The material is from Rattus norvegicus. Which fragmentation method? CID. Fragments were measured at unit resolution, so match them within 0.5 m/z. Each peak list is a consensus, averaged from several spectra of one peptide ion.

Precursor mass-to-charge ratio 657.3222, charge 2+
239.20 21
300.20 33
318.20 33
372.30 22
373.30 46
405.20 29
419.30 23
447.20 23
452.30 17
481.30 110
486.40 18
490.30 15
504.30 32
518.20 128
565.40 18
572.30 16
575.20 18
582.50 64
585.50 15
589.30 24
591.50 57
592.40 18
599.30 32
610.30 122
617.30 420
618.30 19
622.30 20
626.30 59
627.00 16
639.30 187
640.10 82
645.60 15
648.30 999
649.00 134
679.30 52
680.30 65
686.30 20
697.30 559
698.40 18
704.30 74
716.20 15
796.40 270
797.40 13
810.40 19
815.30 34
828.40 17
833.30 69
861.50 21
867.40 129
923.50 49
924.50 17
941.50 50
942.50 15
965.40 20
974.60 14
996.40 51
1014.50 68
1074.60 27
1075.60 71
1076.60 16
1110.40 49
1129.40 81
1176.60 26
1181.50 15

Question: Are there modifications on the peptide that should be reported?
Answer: None.

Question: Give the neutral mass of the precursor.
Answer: 1312.630 Da, from (m/z − 1.00728) × 2.

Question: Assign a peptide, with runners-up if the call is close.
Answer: ALDFAVSEYNKG (99%)

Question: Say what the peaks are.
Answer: 318.20 y3 | 481.30 y4 | 610.30 y5 | 697.30 y6 | 796.40 y7 | 867.40 y8 | 1014.50 y9 | 1129.40 y10 | 447.20 b4 | 518.20 b5 | 617.30 b6 | 704.30 b7 | 833.30 b8 | 996.40 b9 | 1110.40 b10 | 679.30 y6-H2O | 680.30 y6-NH3 | 599.30 b6-H2O | 815.30 b8-H2O | 419.30 a4 | 589.30 a6 | 648.30 precursor-H2O(2+) | 649.00 precursor-NH3(2+) | 618.30 b6+i | 698.40 y6+i | 797.40 y7+i